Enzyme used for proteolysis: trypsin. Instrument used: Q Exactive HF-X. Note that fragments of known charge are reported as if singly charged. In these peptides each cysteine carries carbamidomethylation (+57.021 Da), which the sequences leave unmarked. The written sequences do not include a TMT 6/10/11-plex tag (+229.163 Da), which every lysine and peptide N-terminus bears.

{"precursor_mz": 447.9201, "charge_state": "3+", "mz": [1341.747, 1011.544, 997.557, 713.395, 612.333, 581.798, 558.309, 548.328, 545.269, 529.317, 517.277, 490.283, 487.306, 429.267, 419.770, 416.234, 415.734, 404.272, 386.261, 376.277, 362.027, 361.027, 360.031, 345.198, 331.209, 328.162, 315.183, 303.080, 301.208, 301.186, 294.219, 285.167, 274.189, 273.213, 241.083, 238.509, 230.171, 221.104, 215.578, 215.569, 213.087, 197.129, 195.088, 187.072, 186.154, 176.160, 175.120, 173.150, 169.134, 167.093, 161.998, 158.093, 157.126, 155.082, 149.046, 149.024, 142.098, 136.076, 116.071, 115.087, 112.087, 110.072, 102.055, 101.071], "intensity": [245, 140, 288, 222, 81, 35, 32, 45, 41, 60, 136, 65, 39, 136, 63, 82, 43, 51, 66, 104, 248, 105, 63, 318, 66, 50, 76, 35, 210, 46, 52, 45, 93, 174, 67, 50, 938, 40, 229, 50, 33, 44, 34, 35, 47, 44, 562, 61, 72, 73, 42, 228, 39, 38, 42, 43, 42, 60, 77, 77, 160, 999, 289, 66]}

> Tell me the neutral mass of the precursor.
Multiplying (m/z − 1.00728) by 3 gives a neutral mass of 1340.738 Da.

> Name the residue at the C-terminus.
R = arginine.

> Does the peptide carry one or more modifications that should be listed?
No, none.

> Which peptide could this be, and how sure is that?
{"DQRPVGEVGR": "probable, 90%"}

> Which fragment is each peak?
imm. Q 101.071, imm. E 102.055, imm. R-NH3 112.087, y1-NH3 158.093, y1 175.120, cleaved tag 230.171, b3++ 315.183, y3 331.209, b1 345.198, y5 517.277, b3-NH3 612.333, y7 713.395, y9 997.557, b7 1011.544, p 1341.747

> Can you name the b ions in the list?
b1, b3 and b7.